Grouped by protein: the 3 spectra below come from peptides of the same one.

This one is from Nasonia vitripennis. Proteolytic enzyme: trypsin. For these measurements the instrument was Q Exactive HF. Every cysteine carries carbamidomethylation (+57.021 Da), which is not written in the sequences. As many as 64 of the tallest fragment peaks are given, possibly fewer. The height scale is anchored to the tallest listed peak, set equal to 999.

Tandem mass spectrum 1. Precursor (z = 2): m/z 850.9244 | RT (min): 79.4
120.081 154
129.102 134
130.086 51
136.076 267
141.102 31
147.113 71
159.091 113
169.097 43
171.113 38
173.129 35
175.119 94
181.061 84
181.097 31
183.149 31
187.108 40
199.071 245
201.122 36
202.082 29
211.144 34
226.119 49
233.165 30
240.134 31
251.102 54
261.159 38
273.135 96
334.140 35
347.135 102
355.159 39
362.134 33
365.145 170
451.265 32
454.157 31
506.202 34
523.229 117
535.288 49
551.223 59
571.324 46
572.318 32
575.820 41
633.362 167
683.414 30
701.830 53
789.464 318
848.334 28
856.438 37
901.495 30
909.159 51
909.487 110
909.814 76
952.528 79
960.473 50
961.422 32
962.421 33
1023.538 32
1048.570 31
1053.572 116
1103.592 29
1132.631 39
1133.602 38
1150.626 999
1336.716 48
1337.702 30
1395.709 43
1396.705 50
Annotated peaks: 175.119 (y1 +R), 451.265 (y3 +YI), 789.464 (y6 +PQL), 952.528 (y7 +Y), 1053.572 (y8 +T), 1150.626 (y9 +P), 575.820 (y9 2+), 1336.716 (y10 +W), 251.102 (b2 +YS), 365.145 (b3 +N), 551.223 (b4 +W), 1132.631 (y9-H2O), 1133.602 (y9-NH3), 347.135 (b3-H2O), 523.229 (a4), 202.082 (internal SN), 226.119 (internal PQ), 136.076 (Imm-Y), 159.091 (Imm-W)
Interpretation: YSNWPTYPQLYIR
Est. probability: 0.99

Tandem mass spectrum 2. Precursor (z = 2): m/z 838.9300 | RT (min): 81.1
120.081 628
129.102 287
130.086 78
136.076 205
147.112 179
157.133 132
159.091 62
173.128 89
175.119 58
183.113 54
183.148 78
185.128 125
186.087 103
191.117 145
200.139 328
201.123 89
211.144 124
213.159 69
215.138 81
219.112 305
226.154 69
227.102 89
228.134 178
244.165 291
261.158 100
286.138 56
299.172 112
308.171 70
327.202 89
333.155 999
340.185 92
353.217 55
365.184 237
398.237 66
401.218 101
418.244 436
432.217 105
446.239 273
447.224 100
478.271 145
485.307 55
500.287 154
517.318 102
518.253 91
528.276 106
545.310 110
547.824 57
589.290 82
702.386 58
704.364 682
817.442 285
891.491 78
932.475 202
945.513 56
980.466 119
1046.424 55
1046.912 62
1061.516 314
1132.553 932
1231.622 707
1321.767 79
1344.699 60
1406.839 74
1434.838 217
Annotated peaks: 147.112 (y1 +K), 365.184 (y3 +SM), 478.271 (y4 +I), 704.364 (y6 +PE), 817.442 (y7 +L), 932.475 (y8 +D), 1061.516 (y9 +E), 1132.553 (y10 +A), 1231.622 (y11 +V), 1344.699 (y12 +I), 219.112 (b2 +FA), 333.155 (b3 +N), 446.239 (b4 +I), 545.310 (b5 +V), 129.102 (y1-H2O), 130.086 (y1-NH3), 528.276 (b5-NH3), 191.117 (a2), 418.244 (a4), 173.128 (internal IS-CO), 183.113 (internal IS-H2O), 183.148 (internal LP-CO), 186.087 (internal AN), 200.139 (internal NI-CO), 201.123 (internal IS), 211.144 (internal LP), 213.159 (internal IV), 227.102 (internal PE), 228.134 (internal NI), 299.172 (internal ANI), 327.202 (internal NIV), 340.185 (internal LPE), 398.237 (internal ANIV), 120.081 (Imm-F)
Interpretation: FANIVAEDLPEISMK
Est. probability: 0.99

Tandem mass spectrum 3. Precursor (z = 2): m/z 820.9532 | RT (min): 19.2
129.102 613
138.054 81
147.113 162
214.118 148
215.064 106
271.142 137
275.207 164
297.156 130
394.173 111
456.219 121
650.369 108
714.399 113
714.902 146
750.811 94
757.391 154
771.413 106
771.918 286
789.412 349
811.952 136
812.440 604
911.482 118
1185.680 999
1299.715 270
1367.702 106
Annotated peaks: 147.113 (y1 +K), 275.207 (y2 +K), 1185.680 (y10), 1299.715 (y11 +N), 650.369 (y11 2+), 714.399 (y13 2+ +GA), 771.413 (y14 2+ +N), 214.118 (b2 +VN), 271.142 (b3 +G), 456.219 (b5 +AN), 129.102 (y1-H2O), 811.952 (precursor-H2O 2+), 812.440 (precursor-NH3 2+), 714.902 (y13 2+ 13C)
Interpretation: VNGANPSEVKEQIKK
Est. probability: 0.99

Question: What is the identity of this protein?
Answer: Thioredoxin domain-containing protein (100123082, A0A7M7G807).

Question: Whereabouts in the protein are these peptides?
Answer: FANIVAEDLPEISMK (55-69), VNGANPSEVKEQIKK (90-104), YSNWPTYPQLYIR (177-189).

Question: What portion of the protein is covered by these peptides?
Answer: Covered residues: 43/321 (13%).